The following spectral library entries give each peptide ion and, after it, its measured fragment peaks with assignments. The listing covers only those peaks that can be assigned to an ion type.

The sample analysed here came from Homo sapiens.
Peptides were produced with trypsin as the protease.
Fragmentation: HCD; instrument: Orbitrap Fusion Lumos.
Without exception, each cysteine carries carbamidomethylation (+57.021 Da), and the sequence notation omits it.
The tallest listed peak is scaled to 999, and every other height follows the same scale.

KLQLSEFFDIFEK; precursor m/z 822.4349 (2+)
120.081	485	imm(F)
129.103	430	y1-H2O
130.087	101	y1-NH3
147.114	119	y1
173.129	41	LS-CO internal
201.125	61	LS internal
214.157	33	LQ-CO internal
217.083	57	SE internal
242.151	105	LQ internal
242.183	43	b2
258.146	76	y2-H2O
276.157	82	y2
352.237	60	b3-H2O
353.225	46	b3-NH3
370.248	45	b3
410.176	27	FFD internal
423.227	135	y3
455.334	42	a4
483.338	30	b4
536.311	67	y4
651.344	33	y5
758.382	999	y12 2+
798.408	60	y6
846.465	36	b7
945.473	47	y7
1108.569	107	b9
1161.560	88	y9
1221.643	58	b10
1274.640	54	y10
1385.668	40	y11-NH3
1402.693	75	y11
Est. probability: 0.90

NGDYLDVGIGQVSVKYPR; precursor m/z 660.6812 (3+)
136.076	787	imm(Y)
143.118	191	GI-CO internal
144.077	187	a2
155.046	153	b2-NH3
169.098	34	VS-H2O internal
171.113	86	GI internal
172.072	764	b2
175.120	83	y1
186.088	132	GQ internal
187.109	146	VS internal
215.103	100	DV internal
228.136	36	QV internal
229.119	68	LD internal
249.160	132	YL-CO internal
251.104	93	DY-CO internal
255.148	34	y2-NH3
269.090	88	b3-H2O
270.072	179	b3-NH3
270.183	31	VGI internal
272.126	266	DVG internal
272.173	310	y2
277.155	67	YL internal
279.098	98	DY internal
285.157	49	GQV internal
287.100	702	b3
299.173	31	IGQ internal
328.190	35	LDV internal
336.121	62	GDY internal
356.196	58	GIGQ internal
375.219	33	y6 2+
385.209	125	LDVG internal
392.183	191	DYL internal
422.168	61	a4
424.756	44	y7 2+
433.138	76	b4-NH3
435.237	282	y3
450.163	104	b4
480.275	41	y8-NH3 2+
488.786	45	y8 2+
507.211	34	DYLD internal
508.786	48	y9-NH3 2+
517.298	354	y9 2+
546.221	44	b5-NH3
563.335	246	y4
573.839	145	y10 2+
602.349	488	y11 2+
643.370	31	y12-NH3 2+
651.883	265	y12 2+
662.400	143	y5
700.393	37	y13-H2O 2+
709.397	307	y13 2+
749.433	736	y6
765.940	121	y14 2+
816.356	32	b8-H2O
847.470	58	y15 2+
848.502	443	y7
976.566	177	y8
1016.556	91	y9-NH3
1033.583	999	y9
1146.664	109	y10
1203.689	463	y11
1302.763	62	y12
1417.788	99	y13
Est. probability: 0.99

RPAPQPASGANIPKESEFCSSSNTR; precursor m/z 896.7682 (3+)
157.109	111	y1-H2O
175.120	192	y1
243.110	110	GAN internal
254.162	144	b2
324.187	112	b6 2+
325.197	115	b3
330.143	151	SGAN internal
355.200	262	PKE internal
359.706	95	b7 2+
422.728	201	b9-H2O 2+
431.733	91	b9 2+
467.251	217	b10 2+
498.235	216	PASGAN internal
524.271	302	b11 2+
550.312	584	b5
564.276	126	y5
571.271	161	PKESE internal
580.814	116	b12 2+
651.311	201	y6
764.841	406	y13 2+
805.440	127	b8
811.340	309	y7
862.455	155	b9
905.493	78	a10
933.495	240	b10
958.410	371	y8
1019.542	141	a11
1047.539	999	b11
1087.452	175	y9
1132.629	703	a12
1160.624	796	b12
1174.482	381	y10
1303.533	300	y11
1528.680	406	y13
Est. probability: 0.99

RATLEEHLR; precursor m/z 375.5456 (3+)
110.072	120	imm(H)
112.088	49	imm(R-NH3)
158.094	89	y1-NH3
175.120	414	y1
213.136	47	y3 2+
268.652	18	y4-H2O 2+
271.178	62	y2-NH3
288.204	999	y2
329.194	51	b3
333.176	26	y5-H2O 2+
414.284	30	a4
425.259	77	y3
442.280	47	b4
543.326	18	a5
554.302	33	y4
571.319	35	b5
683.359	24	y5
700.356	19	b6
Est. probability: 0.99